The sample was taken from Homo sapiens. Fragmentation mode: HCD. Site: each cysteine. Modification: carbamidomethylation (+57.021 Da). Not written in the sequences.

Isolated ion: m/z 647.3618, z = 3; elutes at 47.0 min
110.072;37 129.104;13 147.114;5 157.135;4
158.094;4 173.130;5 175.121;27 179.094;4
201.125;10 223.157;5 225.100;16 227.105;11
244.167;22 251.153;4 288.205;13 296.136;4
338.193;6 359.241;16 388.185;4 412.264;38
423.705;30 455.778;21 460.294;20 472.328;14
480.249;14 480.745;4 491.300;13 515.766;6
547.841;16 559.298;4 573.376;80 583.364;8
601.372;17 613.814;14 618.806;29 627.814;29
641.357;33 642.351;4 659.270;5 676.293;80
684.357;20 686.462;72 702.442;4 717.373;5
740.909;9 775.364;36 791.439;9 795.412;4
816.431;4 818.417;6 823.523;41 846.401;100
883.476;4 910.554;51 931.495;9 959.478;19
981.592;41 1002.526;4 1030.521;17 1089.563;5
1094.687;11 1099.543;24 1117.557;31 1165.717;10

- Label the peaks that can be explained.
  110.072 [imm H], 158.094 [y1-NH3], 175.121 [y1], 223.157 [int. HI-CO], 225.100 [int. SH], 251.153 [int. HI], 288.205 [y2], 296.136 [int. ASH], 359.241 [y3], 388.185 [b7²⁺], 412.264 [y7²⁺], 423.705 [b8²⁺], 455.778 [y8²⁺], 460.294 [y4], 480.249 [b9²⁺], 491.300 [y9²⁺], 515.766 [b10²⁺], 547.841 [y10²⁺], 573.376 [y5], 583.364 [y11²⁺], 618.806 [b12-H2O²⁺], 627.814 [b12²⁺], 641.357 [prec-H2O³⁺], 659.270 [b6-NH3], 676.293 [b6], 684.357 [b13²⁺], 686.462 [y6], 775.364 [b7], 823.523 [y7], 846.401 [b8], 883.476 [b17²⁺], 910.554 [y8], 931.495 [a9], 959.478 [b9], 981.592 [y9], 1002.526 [a10], 1030.521 [b10], 1089.563 [a11], 1094.687 [y10], 1099.543 [b11-H2O], 1117.557 [b11], 1165.717 [y11]

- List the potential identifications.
    RETSSDVALASHILTALR | high

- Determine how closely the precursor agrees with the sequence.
  Calculated m/z 647.3568 implies an error of +7.7 ppm.

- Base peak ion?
  It is b8 at m/z 846.401: the first 8 residues (RETSSDVA), charge 1+.